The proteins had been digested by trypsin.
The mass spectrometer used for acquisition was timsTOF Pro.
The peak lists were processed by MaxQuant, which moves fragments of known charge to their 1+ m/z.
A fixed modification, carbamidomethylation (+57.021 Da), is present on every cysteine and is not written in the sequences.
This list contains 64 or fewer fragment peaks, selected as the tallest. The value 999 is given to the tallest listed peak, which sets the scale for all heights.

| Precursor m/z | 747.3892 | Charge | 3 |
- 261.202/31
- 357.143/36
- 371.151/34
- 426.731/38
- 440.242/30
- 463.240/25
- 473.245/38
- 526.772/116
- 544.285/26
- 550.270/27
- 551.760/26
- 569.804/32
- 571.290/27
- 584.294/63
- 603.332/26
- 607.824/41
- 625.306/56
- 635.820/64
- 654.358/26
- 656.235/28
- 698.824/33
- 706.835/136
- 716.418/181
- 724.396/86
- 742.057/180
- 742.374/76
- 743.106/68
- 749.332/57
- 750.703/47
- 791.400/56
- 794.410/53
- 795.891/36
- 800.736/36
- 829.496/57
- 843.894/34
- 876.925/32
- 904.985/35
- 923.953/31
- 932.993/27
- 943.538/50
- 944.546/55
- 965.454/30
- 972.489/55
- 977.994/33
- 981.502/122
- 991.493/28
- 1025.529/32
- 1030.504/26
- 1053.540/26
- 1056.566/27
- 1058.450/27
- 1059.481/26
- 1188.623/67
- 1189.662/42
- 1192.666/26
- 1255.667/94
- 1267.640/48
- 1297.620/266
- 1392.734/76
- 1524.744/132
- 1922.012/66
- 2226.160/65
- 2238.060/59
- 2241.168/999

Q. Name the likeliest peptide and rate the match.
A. SHTIK[+86.0368]AQEANMNLLDEVLK
Match confidence: very likely

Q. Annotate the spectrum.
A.
ion	m/z
b7 2+	426.731
b9 2+	526.772
y5	603.332
y6	716.418
b6	724.396
y14 2+	794.410
y7	829.496
b15 2+	876.925
y8	943.538
y8 M+1	944.546
b8	981.502
y9-H2O	1056.566
y10	1188.623
b11	1297.620
b13	1524.744

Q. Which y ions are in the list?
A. y5, y6, y7, y8, y10 and y14.